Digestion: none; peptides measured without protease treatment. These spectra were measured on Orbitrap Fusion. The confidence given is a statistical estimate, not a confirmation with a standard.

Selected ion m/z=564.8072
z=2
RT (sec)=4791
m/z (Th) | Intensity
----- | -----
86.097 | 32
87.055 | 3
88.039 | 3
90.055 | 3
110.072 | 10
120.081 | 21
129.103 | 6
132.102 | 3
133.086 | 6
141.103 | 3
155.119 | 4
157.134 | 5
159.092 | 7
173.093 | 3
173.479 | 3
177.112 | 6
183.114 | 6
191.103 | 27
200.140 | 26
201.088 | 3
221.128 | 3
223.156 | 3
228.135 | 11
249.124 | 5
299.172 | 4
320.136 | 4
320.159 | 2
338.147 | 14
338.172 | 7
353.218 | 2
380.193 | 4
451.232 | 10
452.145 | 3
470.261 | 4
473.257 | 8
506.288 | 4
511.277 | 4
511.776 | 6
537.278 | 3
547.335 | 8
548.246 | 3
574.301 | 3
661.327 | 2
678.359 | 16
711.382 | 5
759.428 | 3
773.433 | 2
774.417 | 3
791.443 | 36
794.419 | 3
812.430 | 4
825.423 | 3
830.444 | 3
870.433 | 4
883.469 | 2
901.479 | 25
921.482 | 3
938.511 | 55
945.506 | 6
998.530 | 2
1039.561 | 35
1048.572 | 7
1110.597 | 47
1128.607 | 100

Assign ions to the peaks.
90.055 y1; 191.103 y2; 338.172 y3; 830.444 y7; 901.479 y8; 228.135 b2; 299.172 b3; 678.359 b6; 791.443 b7; 938.511 b8; 1039.561 b9; 173.093 y2-H2O; 320.159 y3-H2O; 812.430 y7-H2O; 883.469 y8-H2O; 548.246 b5-NH3; 661.327 b6-NH3; 773.433 b7-H2O; 774.417 b7-NH3; 921.482 b8-NH3; 511.277 b9-H2O++; 87.055 a1; 200.140 a2; 1128.607 parent; 201.088 internal AE; 221.128 internal FT-CO; 249.124 internal FT; 320.136 internal AEH-H2O; 338.147 internal AEH; 380.193 internal EHI; 451.232 internal LAEH; 86.097 Imm-L/I; 110.072 Imm-H; 120.081 Imm-F

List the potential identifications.
NLAEHILFTA
Match confidence: 99%

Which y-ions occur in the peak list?
y1, y2, y3, y7 and y8.

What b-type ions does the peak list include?
b2, b3, b6, b7, b8 and b9.

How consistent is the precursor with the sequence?
The m/z calculates to 564.8060, so the error is +2.1 ppm.

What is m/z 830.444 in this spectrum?
The peak at m/z 830.444 is y7: the last 7 residues (EHILFTA), charge 1+.